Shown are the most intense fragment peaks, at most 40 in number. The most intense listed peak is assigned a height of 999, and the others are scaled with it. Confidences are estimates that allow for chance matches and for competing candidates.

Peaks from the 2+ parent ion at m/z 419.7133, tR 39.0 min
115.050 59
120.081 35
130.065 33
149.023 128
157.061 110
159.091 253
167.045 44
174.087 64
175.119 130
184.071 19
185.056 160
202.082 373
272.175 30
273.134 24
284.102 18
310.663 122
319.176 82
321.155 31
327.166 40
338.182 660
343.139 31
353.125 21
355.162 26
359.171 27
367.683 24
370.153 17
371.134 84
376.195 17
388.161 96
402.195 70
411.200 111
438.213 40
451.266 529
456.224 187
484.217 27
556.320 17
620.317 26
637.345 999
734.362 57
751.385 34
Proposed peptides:
- SNWIYR	99%
Mods: none
Calculated monoisotopic mass: 837.4133 Da
Error: -1.5 ppm
Explained intensity: 81%
Bond coverage: 5 of 5
Precursor neutral mass: 837.412 Da
Assigned peaks:
637.345: y(4)+
338.182: y(2)+
451.266: y(3)+
202.082: b(2)+
159.091: immonium W
185.056: b(2)-NH3+
175.119: y(1)+
310.663: y(4)-NH3++
411.200: prec-NH3++
388.161: b(3)+
371.134: b(3)-NH3+
319.176: y(4)++
174.087: a(2)+
734.362: y(5)-NH3+
751.385: y(5)+
321.155: y(2)-NH3+
484.217: b(4)-NH3+
620.317: y(4)-NH3+
367.683: y(5)-NH3++
184.071: b(2)-H2O+
376.195: y(5)++
370.153: b(3)-H2O+

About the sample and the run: The sample comes from Homo sapiens. Peptides were produced with trypsin as the protease. For these spectra the fragmentation method was HCD.